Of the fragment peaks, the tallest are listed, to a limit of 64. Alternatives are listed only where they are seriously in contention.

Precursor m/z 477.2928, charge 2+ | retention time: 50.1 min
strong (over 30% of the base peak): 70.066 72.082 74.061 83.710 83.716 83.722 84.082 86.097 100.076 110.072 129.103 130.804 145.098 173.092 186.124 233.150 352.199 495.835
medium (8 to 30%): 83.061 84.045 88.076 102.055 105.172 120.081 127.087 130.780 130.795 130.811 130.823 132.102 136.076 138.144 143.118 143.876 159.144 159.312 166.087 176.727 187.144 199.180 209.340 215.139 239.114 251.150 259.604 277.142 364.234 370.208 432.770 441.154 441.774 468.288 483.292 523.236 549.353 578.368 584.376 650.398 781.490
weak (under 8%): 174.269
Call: ATGKLLHTL
ID confidence: high
Mass error: +0.5 ppm
Explained intensity: 40%
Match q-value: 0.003
From protein: Superkiller complex protein 8 (SKIC8, Q9GZS3)
Location: 178-186
Stretches of unproven order: G3-L5
Peak assignments: imm L/I (86.097), a2 (145.098), imm T (74.061), imm H (110.072), y3-H2O (352.199), y2 (233.150), b2 (173.092), imm K-NH3 (84.082), y8-H2O^2+ (432.770), y3 (370.208), y1 (132.102), y7 (781.490), y5-H2O (578.368), y2-H2O (215.139), prec-H2O^2+ (468.288), b6 (584.376), int(LLH) (364.234), y8^2+ (441.774), y4 (483.292)

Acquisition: Sample from Homo sapiens. Sample conditions: material: leukemic blasts; clinical group: acute myeloid leukemia; extract: MHC class I peptides. No enzymatic digestion preceded the measurement of these peptides. Source instrument: Q Exactive HF.